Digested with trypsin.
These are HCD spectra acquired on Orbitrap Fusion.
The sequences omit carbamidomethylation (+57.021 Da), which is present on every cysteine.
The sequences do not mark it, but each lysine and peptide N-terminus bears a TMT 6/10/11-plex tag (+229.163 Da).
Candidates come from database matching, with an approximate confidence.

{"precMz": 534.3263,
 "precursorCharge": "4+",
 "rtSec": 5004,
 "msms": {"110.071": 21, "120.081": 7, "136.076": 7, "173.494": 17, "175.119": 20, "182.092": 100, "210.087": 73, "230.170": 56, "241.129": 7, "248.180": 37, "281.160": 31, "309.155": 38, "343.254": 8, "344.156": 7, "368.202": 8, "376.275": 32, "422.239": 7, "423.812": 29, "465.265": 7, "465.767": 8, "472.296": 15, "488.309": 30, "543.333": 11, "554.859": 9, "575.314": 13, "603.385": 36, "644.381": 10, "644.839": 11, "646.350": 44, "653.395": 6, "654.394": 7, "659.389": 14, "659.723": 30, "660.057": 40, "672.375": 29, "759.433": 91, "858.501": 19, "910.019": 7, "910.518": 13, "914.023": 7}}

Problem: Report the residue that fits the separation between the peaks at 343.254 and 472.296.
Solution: The difference is 129.042, which corresponds to glutamate (E), residue mass 129.043.

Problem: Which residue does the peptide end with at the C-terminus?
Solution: Lysine, symbol K.

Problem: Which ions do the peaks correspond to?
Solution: whole tag 230.170 | y6^2 603.385 | y1 376.275 | y8^3 488.309 | b4 672.375 | y3^2 423.812 | b2 472.296 | b9^2 644.839 | b3 543.333 | a4 644.381 | y5^2 554.859 | b1 343.254 | b6^2 M+1 465.767 | imm(F) 120.081 | b6^2 465.265

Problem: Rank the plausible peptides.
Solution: LEAQ[Deamidated]TRPFDLKK (confidence 0.99)

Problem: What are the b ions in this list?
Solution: b1, b2, b3, b4, b6 and b9.

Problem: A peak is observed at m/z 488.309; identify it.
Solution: The ion at m/z 488.309 is y8^3, corresponding to the last 8 residues (TRPFDLKK), charge 3+.

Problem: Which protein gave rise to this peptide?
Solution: Myosin-7 (MYH7, P79293), residues 24 to 35; it is shared, with other genes numbering 16.

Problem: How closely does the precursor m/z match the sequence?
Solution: The computed m/z is 534.3264; the error is therefore -0.2 ppm.